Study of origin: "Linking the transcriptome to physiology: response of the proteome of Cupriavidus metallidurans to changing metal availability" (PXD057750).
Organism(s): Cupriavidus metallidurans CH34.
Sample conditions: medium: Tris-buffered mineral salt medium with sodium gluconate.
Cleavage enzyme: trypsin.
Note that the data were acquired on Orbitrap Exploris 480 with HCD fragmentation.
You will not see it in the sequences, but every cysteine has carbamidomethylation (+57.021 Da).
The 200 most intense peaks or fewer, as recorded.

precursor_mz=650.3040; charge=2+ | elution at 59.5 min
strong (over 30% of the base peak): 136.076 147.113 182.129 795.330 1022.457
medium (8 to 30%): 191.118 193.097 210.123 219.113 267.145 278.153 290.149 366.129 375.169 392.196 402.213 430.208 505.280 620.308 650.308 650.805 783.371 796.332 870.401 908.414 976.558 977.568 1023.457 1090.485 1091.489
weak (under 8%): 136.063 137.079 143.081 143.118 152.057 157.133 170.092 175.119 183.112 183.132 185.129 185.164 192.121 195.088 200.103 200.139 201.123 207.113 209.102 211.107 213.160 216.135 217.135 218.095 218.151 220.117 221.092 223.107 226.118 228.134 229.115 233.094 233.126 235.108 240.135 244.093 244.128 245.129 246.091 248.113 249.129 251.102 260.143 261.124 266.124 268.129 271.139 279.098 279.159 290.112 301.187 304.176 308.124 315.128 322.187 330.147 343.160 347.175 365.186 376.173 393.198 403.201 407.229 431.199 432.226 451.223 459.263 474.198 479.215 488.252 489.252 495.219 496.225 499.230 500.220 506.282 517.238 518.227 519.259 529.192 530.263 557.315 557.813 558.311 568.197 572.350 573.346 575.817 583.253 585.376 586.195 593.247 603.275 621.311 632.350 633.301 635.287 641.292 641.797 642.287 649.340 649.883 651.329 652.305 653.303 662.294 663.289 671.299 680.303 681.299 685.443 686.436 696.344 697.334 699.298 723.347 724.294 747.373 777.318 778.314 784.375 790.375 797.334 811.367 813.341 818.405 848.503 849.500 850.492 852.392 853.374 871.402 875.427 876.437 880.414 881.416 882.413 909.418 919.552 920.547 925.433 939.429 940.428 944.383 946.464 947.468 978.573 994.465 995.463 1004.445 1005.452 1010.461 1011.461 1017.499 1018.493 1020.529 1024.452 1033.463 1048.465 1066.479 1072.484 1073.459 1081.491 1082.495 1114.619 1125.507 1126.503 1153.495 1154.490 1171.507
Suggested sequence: AFAAGADISMM[Oxidation]AK (confidence 85%)
Modifications: oxidation on M11
Calculated monoisotopic mass: 1298.5999 Da
Precursor error: -5.0 ppm
Bond coverage: 10 of 12
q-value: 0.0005
Measured neutral mass: 1298.593 Da
Fragment annotation: y1 147.113 | a2 191.118 | a2 13C 192.121 | y2-18 200.139 | y2-17 201.123 | y2 218.151 | b2 219.113 | b2 13C 220.117 | b3 290.149 | y3-64 301.187 | y3-18 347.175 | y3 365.186 | y4-64 432.226 | y4 496.225 | y5-64 519.259 | y5 583.253 | prec-18^2+ 641.292 | prec-17^2+ 641.797 | prec^2+ 650.308 | prec^2+ 13C 650.805 | y6 696.344 | y7-64 747.373 | y7 811.367 | y8-64 818.405 | y9-64 875.427 | y9-64 13C 876.437 | y9 939.429 | y9 13C 940.428 | y10-64 946.464 | y10-64 13C 947.468 | y10 1010.461 | y10 13C 1011.461 | y11-64 1017.499 | y11-64 13C 1018.493 | y11 1081.491 | y11 13C 1082.495 | a12 1125.507 | a12 13C 1126.503 | b12 1153.495 | b12 13C 1154.490
Probably co-isolated: LAHGAYLINVAR (2+, m/z 649.37): y1 175.119 | b2 185.129 | b3 322.187 | y4 459.263 | y5 572.350 | y7 848.503 | y9 976.558